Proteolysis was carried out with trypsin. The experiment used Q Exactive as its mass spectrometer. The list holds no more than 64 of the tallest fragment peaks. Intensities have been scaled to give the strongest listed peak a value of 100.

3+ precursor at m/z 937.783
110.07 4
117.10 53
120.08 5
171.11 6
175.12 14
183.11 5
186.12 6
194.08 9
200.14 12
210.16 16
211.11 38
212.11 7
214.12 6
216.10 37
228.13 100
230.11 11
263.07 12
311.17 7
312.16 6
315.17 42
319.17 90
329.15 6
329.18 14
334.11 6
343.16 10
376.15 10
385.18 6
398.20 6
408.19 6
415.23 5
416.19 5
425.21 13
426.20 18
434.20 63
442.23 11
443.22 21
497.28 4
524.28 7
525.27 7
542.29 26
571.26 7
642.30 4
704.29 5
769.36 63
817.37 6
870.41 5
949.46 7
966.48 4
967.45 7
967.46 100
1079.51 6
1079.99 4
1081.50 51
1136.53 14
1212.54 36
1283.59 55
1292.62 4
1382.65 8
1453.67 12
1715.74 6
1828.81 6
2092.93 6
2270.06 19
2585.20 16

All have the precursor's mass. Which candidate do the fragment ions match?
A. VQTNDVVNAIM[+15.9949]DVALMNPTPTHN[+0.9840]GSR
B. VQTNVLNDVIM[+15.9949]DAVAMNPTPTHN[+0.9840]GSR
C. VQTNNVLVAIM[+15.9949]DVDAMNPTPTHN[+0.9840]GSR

Choice B, VQTNVLNDVIM[+15.9949]DAVAMNPTPTHN[+0.9840]GSR. In terms of matched b and y ions, the counts are 14 for A, 22 for B and 16 for C.

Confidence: secure
Peak assignments: 175.12 y1; 319.17 y3; 434.20 y4; 571.26 y5; 769.36 y7; 385.18 y7²⁺; 870.41 y8; 967.46 y9; 1081.50 y10; 1212.54 y11; 1283.59 y12; 642.30 y12²⁺; 1382.65 y13; 1453.67 y14; 1715.74 y16; 1828.81 y17; 2270.06 y21; 1292.62 y24²⁺; 228.13 b2; 329.18 b3; 443.22 b4; 542.29 b5; 416.19 y4-H2O; 949.46 y9-H2O; 211.11 b2-NH3; 311.17 b3-H2O; 312.16 b3-NH3; 425.21 b4-H2O; 426.20 b4-NH3; 524.28 b5-H2O; 525.27 b5-NH3; 966.48 b9-NH3; 200.14 a2; 415.23 a4; 171.11 internal AV; 186.12 internal NV-CO; 214.12 internal NV; 216.10 internal TN; 230.11 internal QT; 263.07 internal M[+15.9949]D; 315.17 internal TNV; 329.15 internal NDV; 334.11 internal M[+15.9949]DA; 343.16 internal LND; 376.15 internal IM[+15.9949]D; 442.23 internal VLND; 110.07 H immonium